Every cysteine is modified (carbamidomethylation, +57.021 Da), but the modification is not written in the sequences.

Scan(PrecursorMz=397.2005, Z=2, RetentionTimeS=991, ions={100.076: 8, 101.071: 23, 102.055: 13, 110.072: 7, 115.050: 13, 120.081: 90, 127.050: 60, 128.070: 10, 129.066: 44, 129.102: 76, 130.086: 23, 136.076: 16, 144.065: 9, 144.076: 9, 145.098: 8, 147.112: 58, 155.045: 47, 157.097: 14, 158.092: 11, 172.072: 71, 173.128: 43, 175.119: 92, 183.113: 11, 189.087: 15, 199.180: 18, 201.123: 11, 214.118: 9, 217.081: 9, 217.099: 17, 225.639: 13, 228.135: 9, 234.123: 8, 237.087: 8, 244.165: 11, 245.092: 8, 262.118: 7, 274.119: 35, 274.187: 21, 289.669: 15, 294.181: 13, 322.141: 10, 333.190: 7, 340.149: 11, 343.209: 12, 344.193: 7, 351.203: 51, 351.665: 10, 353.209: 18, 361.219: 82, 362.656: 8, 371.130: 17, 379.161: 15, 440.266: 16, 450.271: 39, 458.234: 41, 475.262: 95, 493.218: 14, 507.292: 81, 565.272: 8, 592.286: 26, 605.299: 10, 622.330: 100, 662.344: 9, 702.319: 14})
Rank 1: GNFNSVR
Confidence: very high
Elemental formula: C33H52N12O11; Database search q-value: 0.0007; Measured neutral mass: 792.386 Da
Fragment matches: 120.081 [F immonium] | 144.076 [a_2] | 155.045 [b_2-NH3] | 158.092 [y_1-NH3] | 172.072 [b_2] | 175.119 [y_1] | 234.123 [int. NF-CO] | 262.118 [int. NF] | 274.187 [y_2] | 343.209 [y_3-H2O] | 344.193 [y_3-NH3] | 361.219 [y_3] | 458.234 [y_4-NH3] | 475.262 [y_4] | 605.299 [y_5-NH3] | 622.330 [y_5]

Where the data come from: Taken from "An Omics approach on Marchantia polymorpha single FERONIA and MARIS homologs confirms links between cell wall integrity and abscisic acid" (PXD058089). In terms of species, the sample is from Marchantia polymorpha. Digested with trypsin. Spectra were recorded on Q Exactive Plus using HCD fragmentation.